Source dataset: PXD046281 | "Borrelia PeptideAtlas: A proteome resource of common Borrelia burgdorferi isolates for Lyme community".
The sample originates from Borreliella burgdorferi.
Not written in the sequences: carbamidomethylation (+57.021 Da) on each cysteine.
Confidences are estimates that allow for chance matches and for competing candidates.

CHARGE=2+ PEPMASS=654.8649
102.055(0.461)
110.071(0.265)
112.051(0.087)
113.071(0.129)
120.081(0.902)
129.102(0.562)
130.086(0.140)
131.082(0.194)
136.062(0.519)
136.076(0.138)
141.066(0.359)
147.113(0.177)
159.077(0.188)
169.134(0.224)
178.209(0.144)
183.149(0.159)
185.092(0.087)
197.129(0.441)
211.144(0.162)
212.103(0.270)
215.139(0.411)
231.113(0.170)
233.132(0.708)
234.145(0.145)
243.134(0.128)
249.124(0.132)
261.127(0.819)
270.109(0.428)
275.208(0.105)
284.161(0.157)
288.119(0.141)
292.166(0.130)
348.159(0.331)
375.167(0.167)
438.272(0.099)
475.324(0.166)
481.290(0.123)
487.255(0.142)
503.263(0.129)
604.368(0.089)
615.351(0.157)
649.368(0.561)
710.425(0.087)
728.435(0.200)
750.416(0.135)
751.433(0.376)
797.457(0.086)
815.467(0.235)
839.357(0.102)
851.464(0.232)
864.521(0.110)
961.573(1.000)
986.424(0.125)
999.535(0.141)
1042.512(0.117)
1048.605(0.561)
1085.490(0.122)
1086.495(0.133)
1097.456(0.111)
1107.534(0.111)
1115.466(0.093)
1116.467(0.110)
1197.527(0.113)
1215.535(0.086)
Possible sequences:
  M(ox)LSPIFEKLSK [0.99]
Elemental formula: C60H101N13O17S; Theoretical neutral mass: 1307.7159 Da; Matched intensity: 50%
Peak labels: 147.113 = y1, 234.145 = y2, 475.324 = y4, 604.368 = y5, 751.433 = y6, 864.521 = y7, 961.573 = y8, 481.290 = y8++, 1048.605 = y9, 261.127 = b2, 348.159 = b3, 129.102 = y1-H2O, 130.086 = y1-NH3, 197.129 = b2-CH4SO, 284.161 = b3-CH4SO, 233.132 = a2, 487.255 = internal PIFE, 615.351 = internal PIFEK, 728.435 = internal PIFEKL, 102.055 = immonium E, 120.081 = immonium F